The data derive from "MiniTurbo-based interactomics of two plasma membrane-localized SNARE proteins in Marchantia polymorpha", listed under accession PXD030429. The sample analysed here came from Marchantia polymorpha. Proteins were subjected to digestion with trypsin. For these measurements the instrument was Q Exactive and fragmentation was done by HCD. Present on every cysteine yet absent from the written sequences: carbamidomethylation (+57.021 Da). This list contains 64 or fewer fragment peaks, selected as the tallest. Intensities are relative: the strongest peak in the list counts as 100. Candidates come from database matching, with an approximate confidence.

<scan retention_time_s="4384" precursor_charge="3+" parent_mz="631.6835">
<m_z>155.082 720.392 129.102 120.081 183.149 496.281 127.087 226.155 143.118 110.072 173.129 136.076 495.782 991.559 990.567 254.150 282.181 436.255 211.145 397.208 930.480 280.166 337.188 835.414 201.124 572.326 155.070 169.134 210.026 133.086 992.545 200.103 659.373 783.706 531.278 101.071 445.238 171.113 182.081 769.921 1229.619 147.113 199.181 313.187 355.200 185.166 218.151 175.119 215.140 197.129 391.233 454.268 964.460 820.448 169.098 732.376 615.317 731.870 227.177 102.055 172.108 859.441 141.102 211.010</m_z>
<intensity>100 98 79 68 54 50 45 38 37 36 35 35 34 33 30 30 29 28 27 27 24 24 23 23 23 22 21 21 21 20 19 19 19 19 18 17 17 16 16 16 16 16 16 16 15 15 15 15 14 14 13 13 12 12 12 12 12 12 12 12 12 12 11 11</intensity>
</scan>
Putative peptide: GPVTVPIADLAAEKPSEAK [99%]
Modifications: none
Chemical formula: C84H141N21O28
Matched intensity: 45%
From protein: NAC domain-containing protein (AXG93_1962s1350, A0A176WDG2)
Position in protein: 437-455
Protein's organism: Marchantia polymorpha
Marked peaks: [(147.113, "y1"), (218.151, "y2"), (531.278, "y5"), (659.373, "y6"), (859.441, "y8"), (930.480, "y9"), (1229.619, "y12"), (615.317, "y12^2"), (720.392, "y14^2"), (769.921, "y15^2"), (820.448, "y16^2"), (155.082, "b2"), (254.150, "b3"), (355.200, "b4"), (454.268, "b5"), (129.102, "y1-18"), (201.124, "y2-17"), (337.188, "b4-18"), (436.255, "b5-18"), (127.087, "a2"), (226.155, "a3"), (282.181, "internal PIA"), (313.187, "internal KPS"), (397.208, "internal PIAD"), (102.055, "imm. E")]